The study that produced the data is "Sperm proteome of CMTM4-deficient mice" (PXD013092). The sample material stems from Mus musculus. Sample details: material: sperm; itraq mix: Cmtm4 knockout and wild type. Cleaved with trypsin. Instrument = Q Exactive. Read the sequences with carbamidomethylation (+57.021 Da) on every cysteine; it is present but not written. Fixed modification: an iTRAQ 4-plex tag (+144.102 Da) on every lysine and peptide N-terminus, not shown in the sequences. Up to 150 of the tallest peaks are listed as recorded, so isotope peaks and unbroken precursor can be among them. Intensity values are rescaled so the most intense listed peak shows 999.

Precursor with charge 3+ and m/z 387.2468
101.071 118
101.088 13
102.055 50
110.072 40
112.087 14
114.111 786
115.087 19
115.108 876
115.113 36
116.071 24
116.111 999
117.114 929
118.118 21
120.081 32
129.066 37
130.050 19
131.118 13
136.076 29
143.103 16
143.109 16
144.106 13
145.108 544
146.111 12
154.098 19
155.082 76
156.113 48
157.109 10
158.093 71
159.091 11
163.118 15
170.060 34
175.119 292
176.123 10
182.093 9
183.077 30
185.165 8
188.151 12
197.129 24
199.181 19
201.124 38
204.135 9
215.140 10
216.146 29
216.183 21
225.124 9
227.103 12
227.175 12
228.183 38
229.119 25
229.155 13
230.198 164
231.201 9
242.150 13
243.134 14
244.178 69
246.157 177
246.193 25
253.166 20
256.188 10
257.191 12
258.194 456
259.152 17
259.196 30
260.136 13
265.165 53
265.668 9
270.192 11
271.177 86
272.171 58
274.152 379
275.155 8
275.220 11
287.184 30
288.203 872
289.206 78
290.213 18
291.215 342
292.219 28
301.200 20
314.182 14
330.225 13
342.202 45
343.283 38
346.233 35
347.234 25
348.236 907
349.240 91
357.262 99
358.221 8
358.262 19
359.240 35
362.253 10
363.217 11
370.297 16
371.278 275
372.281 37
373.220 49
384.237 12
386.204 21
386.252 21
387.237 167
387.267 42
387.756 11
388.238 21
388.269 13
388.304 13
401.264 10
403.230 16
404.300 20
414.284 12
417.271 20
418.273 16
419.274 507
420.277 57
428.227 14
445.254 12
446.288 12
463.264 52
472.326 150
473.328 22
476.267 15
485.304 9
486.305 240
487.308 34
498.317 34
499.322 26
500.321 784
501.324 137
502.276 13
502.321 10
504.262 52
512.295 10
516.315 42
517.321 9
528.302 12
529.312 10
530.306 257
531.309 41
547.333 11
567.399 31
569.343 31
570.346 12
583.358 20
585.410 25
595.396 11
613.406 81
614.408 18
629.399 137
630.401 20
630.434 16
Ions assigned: y1 (291.215), y2 (348.236), y3 (419.274), y4 (547.333), b1 (258.194), b2 (371.278), b3 (500.321), b4 (613.406), y2-H2O (330.225), y3-H2O (401.264), y4-NH3 (530.306), b4-H2O (595.396), a1 (230.198), a2 (343.283), a3 (472.326), a4 (585.410), AG internal (129.066), LE-CO internal (215.140), LE-H2O internal (225.124), LQ internal (242.150), LE internal (243.134), immonium Q (101.071), immonium E (102.055), cleaved tag (145.108), reporter (114.111), reporter (115.108), reporter (115.113), reporter (116.111), reporter (117.114), reporter isotope (118.118), cleaved tag isotope (146.111), a1 isotope (231.201), b1 isotope (259.196), y1 isotope (292.219), y2 isotope (349.240), b2 isotope (372.281), y3 isotope (420.277), a3 isotope (473.328), b3 isotope (501.324), y4-NH3 isotope (531.309), b4 isotope (614.408)
Leading candidate: LLELQAGK (very high, 99%)
Monoisotopic mass: 1158.7216 Da
Intensity explained: 65%
Bonds covered: 7 of 7
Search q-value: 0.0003
Organism: Mus musculus
Observed mass: 1158.719 Da